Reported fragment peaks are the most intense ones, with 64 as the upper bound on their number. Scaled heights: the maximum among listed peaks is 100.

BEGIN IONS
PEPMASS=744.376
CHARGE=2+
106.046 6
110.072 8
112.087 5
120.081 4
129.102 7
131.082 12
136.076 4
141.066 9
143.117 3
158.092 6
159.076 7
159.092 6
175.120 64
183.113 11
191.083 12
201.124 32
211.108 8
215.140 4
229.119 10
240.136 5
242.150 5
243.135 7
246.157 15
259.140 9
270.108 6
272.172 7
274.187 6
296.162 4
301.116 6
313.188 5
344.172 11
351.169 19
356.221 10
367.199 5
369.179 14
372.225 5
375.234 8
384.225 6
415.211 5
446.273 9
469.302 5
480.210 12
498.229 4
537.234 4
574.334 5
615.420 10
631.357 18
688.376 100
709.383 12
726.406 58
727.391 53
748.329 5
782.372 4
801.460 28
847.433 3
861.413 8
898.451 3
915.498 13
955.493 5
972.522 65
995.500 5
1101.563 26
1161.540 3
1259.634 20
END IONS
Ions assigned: y1 = 175.120, y2 = 274.187, y3 = 375.234, y4 = 446.273, y5 = 574.334, y6 = 631.357, y7 = 688.376, y8 = 801.460, y9 = 915.498, y10 = 972.522, y11 = 1101.563, y13 = 1259.634, b2 = 229.119, y1-NH3 = 158.092, y10-NH3 = 955.493, b2-H2O = 211.108, b4-H2O = 369.179, b8-H2O = 782.372, a2 = 201.124, int(GT-CO) = 131.082, int(GT-H2O) = 141.066, int(GT) = 159.076, int(EGN) = 301.116, immonium R-NH3 = 112.087
Match: EVGTEGNLGGQATVR
How sure: 99%
Calculated monoisotopic mass: 1486.7376 Da | Share of listed intensity explained: 56% | Bond coverage: 12 of 14 | Taxon: Streptomyces rimosus | Measured neutral mass: 1486.737 Da

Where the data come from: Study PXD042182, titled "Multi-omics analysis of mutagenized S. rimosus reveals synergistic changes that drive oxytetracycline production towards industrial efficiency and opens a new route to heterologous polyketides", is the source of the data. In terms of species, the sample is from Streptomyces rimosus subsp. rimosus. Sample conditions: material: cells. Digestion: trypsin. For these measurements the instrument was Q Exactive HF. The software merged each recognised isotope cluster into one peak at charge 1.